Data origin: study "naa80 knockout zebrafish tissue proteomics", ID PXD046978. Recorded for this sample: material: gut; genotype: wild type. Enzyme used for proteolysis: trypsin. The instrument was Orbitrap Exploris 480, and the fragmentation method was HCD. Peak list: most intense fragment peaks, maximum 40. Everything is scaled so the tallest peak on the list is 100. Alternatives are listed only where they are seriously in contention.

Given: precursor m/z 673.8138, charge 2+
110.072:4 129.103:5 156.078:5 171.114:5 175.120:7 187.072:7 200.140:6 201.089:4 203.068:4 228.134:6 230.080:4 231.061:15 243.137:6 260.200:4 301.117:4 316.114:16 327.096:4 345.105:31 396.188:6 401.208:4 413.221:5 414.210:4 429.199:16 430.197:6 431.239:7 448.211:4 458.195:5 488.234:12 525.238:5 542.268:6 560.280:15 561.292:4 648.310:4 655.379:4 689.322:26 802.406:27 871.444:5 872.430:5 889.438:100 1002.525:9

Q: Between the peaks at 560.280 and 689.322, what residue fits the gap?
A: The two peaks differ by 129.042; this matches glutamate (E), residue mass 129.043.

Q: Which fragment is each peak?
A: y1 175.120, internal NI-CO 200.140, a2 203.068, internal NI 228.134, internal DN 230.080, b2 231.061, internal LE 243.137, b3-H2O 327.096, b3 345.105, y3-NH3 414.210, internal DNIS 430.197, y3 431.239, y4-H2O 542.268, y4 560.280, y5 689.322, y6 802.406, y7 889.438, y8 1002.525

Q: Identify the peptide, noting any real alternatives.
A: DDNISLEEQQR, 99%

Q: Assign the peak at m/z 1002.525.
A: Ion y8 is the peak at m/z 1002.525: the last 8 residues (ISLEEQQR), charge 1+.

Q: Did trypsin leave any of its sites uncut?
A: Missed sites: 0.

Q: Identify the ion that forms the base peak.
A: Peak at m/z 889.438, assigned y7: the last 7 residues (SLEEQQR), charge 1+.

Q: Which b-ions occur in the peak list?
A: b2 and b3.